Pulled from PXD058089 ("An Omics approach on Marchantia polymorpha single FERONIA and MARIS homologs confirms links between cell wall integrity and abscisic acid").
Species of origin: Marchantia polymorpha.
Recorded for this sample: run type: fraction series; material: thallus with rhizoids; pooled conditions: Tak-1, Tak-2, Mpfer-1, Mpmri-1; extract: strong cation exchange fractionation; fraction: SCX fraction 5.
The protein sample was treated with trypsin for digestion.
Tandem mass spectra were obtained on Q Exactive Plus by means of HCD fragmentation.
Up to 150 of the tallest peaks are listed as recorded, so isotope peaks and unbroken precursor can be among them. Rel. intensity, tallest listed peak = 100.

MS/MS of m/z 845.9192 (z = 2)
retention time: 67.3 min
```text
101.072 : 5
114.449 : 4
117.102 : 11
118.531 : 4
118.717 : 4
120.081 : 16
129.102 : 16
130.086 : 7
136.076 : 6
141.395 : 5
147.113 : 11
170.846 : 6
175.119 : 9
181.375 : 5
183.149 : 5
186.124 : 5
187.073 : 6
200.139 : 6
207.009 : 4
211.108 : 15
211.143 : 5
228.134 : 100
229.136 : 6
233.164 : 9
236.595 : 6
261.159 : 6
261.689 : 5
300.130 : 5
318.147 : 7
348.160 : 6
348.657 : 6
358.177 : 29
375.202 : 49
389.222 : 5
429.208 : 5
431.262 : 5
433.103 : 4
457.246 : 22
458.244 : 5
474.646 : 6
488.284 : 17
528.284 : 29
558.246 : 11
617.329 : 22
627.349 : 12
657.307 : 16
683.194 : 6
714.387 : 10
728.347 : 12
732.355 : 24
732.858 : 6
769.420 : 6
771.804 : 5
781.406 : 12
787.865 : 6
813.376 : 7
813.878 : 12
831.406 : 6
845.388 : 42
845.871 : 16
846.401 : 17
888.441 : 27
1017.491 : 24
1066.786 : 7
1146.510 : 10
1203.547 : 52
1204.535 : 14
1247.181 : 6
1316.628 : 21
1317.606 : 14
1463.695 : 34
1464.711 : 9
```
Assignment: VQFLGEEGVDEGGVQK
How sure: 0.99
Modified residues: none | Elemental formula: C73H115N19O27 | Monoisotopic mass: 1689.8210 Da | Precursor error: +1.7 ppm | Cleavages seen: 13 of 15 | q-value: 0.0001 | Protein's organism: Marchantia polymorpha | Precursor neutral mass: 1689.824 Da
Ions assigned:
- Imm-Q, 101.072
- Imm-F, 120.081
- y1-H2O, 129.102
- y1-NH3, 130.086
- y1, 147.113
- int(GE), 187.073
- a2, 200.139
- b2-NH3, 211.108
- b2, 228.134
- b2+i, 229.136
- int(FL-CO), 233.164
- int(FL), 261.159
- b3-NH3, 358.177
- b3, 375.202
- y4, 431.262
- b4, 488.284
- b5-NH3, 528.284
- y6, 617.329
- y7, 732.355
- y15-NH3^2, 787.865
- y8, 831.406
- y9, 888.441
- y10, 1017.491
- y11, 1146.510
- b11, 1203.547
- y13, 1316.628
- b13, 1317.606
- y14, 1463.695
- y14+i, 1464.711